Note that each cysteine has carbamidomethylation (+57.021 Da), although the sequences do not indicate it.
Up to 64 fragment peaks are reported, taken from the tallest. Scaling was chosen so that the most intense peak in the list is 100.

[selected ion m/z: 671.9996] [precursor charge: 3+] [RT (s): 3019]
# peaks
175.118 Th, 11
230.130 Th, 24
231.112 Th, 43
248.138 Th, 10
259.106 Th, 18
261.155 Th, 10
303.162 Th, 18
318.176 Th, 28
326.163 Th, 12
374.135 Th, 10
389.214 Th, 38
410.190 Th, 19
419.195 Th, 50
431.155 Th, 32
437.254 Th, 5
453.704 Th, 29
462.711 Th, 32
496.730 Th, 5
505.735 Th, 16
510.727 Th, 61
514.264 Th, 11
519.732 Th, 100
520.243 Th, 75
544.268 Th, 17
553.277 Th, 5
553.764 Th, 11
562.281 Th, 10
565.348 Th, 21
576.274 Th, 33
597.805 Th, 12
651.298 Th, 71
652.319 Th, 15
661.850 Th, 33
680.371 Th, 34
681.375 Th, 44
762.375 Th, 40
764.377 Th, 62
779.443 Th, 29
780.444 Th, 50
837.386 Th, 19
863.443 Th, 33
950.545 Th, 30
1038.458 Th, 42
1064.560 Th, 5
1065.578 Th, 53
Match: ELRDHADSNIVIMMAGNK
Match confidence: firm, 99%
Elemental formula: C83H140N26O28S2; Intensity explained: 49%; Observed mass: 2012.977 Da; Stretches of unproven order: E1-D4, A6-D7, N17-K18
Interpreted peaks: y2 (261.16), y3 (318.18), y4 (389.21), y6 (651.30), y7 (764.38), y8 (863.44), b4 (514.26), b5^2+ (326.16), b7 (837.39), b7^2+ (419.20), b8^2+ (462.71), b9 (1038.46), b9^2+ (519.73), b10^2+ (576.27), b7-18^2+ (410.19), b8-18^2+ (453.70), b9-18^2+ (510.73)

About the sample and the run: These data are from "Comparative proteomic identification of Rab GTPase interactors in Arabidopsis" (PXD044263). Species sampled: Arabidopsis thaliana. The sample: strain: Col-0; material: roots; treatment: naphthyl acetic acid; dose: 5 µM; time: 3 days after treatment (17 days growth); medium: 0.3x Murashige and Skoog, 1% sucrose, liquid; extract: anti-GFP co-immunoprecipitation of crosslinked microsomes. Enzyme: trypsin. Mass spectrometer used: Q Exactive.